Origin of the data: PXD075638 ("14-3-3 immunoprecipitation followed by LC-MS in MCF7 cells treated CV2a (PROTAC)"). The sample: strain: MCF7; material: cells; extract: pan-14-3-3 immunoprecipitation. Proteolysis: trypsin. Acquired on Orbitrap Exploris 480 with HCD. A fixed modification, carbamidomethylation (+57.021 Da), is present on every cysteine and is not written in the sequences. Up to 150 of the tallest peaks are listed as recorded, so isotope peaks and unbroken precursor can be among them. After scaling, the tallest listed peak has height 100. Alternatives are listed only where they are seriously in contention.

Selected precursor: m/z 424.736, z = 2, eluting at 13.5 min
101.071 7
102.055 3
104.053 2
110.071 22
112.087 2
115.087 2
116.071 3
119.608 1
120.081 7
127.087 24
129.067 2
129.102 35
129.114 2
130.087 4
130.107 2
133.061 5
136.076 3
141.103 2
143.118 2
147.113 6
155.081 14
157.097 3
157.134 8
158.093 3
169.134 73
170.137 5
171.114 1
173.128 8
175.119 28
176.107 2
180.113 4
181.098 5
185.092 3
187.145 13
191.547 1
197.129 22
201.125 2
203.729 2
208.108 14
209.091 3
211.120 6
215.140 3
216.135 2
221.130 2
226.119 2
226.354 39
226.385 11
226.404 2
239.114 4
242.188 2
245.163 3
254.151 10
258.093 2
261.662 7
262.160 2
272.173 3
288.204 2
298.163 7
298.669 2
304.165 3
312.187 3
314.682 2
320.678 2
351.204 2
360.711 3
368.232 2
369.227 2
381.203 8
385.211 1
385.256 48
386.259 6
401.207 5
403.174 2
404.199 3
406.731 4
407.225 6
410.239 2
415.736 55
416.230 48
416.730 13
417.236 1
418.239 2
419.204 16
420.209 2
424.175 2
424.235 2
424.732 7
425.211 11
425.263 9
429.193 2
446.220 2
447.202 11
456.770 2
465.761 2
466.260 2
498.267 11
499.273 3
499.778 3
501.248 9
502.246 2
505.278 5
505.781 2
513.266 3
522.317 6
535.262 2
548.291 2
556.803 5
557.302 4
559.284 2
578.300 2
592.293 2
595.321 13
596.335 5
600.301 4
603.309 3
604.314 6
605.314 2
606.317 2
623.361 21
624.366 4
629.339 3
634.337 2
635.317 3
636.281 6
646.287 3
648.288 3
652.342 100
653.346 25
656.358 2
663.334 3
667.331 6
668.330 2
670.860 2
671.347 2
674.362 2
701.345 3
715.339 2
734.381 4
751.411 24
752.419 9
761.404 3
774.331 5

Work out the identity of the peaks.
y1 at 175.119, y2 at 304.165, y4 at 498.267, y5 at 595.321, y5^2 at 298.163, y6 at 652.342, y7 at 751.411, b2 at 197.129, b3 at 254.151, b4 at 351.204, y1-NH3 at 158.093, y5-NH3 at 578.300, y6-H2O at 634.337, y6-NH3 at 635.317, y7-NH3 at 734.381, a2 at 169.134, precursor-H2O^2 at 415.736, immonium E at 102.055, immonium R-NH3 at 112.087, immonium R at 129.114, a2 isotope at 170.137, y4 isotope at 499.273, y6 isotope at 653.346, y7 isotope at 752.419

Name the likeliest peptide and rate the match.
PVGPPPER
Confidence in the match: 99%
Could also be: none found

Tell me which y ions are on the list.
y1, y2, y4, y5, y6 and y7.